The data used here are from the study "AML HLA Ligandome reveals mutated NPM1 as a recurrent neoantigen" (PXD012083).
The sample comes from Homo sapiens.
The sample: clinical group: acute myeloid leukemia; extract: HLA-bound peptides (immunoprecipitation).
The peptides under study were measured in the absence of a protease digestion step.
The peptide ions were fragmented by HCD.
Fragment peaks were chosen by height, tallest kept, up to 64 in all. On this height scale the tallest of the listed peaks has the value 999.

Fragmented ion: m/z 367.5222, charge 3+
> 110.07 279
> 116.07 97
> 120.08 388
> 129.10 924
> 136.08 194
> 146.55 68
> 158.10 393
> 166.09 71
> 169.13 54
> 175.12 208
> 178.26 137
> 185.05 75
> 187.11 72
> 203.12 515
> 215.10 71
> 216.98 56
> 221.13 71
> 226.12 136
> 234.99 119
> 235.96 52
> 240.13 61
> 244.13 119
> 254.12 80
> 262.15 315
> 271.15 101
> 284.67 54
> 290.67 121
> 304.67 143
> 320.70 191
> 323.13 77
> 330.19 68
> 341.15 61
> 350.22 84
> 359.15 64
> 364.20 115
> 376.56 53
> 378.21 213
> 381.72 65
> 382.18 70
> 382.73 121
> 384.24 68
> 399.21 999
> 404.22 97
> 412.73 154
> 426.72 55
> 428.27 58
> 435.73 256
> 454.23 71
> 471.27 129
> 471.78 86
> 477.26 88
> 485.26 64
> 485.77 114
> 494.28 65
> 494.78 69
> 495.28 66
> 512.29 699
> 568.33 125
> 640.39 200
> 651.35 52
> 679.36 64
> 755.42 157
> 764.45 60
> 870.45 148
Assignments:
| m/z | ion |
|---|---|
| 175.12 | y1 +R |
| 262.15 | y2 +S |
| 399.21 | y3 +H |
| 512.29 | y4 +I |
| 640.39 | y5 +K |
| 320.70 | y5^2 |
| 755.42 | y6 +D |
| 378.21 | y6^2 |
| 870.45 | y7 +D |
| 435.73 | y7^2 |
| 485.26 | y8^2 +V |
| 382.18 | y3-17 |
| 494.28 | y4-18 |
| 426.72 | y7-18^2 |
| 203.12 | a2 |
| 187.11 | internal VD-28 |
| 215.10 | internal VD |
| 244.13 | internal DK |
| 359.15 | internal DDK |
| 110.07 | immonium H |
Best hit: MVDDKIHSR
Probability: 99%
Formula: C45H77N15O15S; Intensity explained: 47%; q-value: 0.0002; Species: Homo sapiens; Observed mass: 1099.545 Da